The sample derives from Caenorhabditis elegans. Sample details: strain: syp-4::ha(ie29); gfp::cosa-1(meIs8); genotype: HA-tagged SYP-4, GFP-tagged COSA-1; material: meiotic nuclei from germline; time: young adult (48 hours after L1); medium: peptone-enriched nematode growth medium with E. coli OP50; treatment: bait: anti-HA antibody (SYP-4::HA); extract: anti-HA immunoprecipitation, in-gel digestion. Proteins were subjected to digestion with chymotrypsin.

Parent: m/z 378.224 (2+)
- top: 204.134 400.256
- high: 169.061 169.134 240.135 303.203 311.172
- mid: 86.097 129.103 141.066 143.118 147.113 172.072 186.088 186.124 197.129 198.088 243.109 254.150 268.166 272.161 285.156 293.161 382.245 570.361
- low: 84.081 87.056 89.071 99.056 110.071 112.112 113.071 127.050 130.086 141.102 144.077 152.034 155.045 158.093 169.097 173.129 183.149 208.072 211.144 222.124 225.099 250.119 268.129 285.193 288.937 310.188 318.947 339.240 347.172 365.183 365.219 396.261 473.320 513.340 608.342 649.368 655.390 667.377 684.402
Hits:
* ANGLPVGK, very strong, 99%
Chemical formula: C33H58N10O10 | Monoisotopic mass: 754.4337 Da | Intensity explained: 73% | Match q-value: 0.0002 | Protein: 32 kDa beta-galactoside-binding lectin (lec-1, P36573) | Species: Caenorhabditis elegans | Precursor neutral mass: 754.433 Da | Specificity: one end was not made by the enzyme
Identified fragments:
84.081	imm. K-NH3
86.097	imm. L/I
87.056	imm. N
129.103	y1-H2O
130.086	y1-NH3
144.077	int(NG-CO)
147.113	y1
158.093	a2
169.061	b2-NH3
169.134	int(PV-CO)
172.072	int(NG)
183.149	int(LP-CO)
186.088	b2
186.124	y2-H2O
197.129	int(PV)
204.134	y2
211.144	int(LP)
225.099	b3-H2O
243.109	b3
254.150	int(PVG)
268.166	int(GLP)
285.156	int(NGL)
285.193	y3-H2O
303.203	y3
382.245	y4-H2O
400.256	y4
513.340	y5
570.361	y6
667.377	y7-NH3
684.402	y7